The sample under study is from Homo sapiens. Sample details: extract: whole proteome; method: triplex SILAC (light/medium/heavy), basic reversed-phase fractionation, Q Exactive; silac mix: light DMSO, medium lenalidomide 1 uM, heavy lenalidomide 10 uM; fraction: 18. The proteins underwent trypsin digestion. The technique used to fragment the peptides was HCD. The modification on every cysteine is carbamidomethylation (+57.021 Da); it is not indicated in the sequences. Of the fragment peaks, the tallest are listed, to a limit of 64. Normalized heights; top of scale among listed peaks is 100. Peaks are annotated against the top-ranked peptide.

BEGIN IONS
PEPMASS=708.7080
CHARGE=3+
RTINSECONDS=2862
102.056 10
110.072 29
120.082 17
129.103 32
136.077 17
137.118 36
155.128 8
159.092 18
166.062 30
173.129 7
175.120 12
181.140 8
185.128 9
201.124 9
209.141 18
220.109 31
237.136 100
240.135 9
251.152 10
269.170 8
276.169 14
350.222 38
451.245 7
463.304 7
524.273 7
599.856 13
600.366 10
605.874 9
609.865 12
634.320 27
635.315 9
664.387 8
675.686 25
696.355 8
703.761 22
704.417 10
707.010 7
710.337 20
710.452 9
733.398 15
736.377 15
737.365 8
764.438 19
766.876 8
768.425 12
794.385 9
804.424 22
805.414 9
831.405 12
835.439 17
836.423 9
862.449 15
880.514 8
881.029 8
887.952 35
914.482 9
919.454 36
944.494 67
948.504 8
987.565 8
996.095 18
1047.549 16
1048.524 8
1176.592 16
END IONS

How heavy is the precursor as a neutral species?
2123.102 Da, the result of (m/z minus 1.00728) times 3.

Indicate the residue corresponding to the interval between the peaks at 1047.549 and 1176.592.
The distance between the peaks is 129.043, which fits the residue mass of glutamate (E), 129.043.

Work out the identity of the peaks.
- 175.120: y1
- 276.169: y2
- 634.320: y5
- 733.398: y6
- 804.424: y7
- 919.454: y8
- 1047.549: y9
- 524.273: y9^2
- 1176.592: y10
- 766.876: y14^2
- 831.405: y15^2
- 887.952: y16^2
- 944.494: y17^2
- 675.686: y18^3
- 237.136: b2
- 350.222: b3
- 463.304: b4
- 835.439: b8
- 209.141: a2
- 173.129: int(VT-CO)
- 201.124: int(VT)
- 251.152: int(HL)
- 102.056: imm(E)
- 110.072: imm(H)

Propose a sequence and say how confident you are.
VHLLEDAGIEKDAVTQETR
How sure: 99%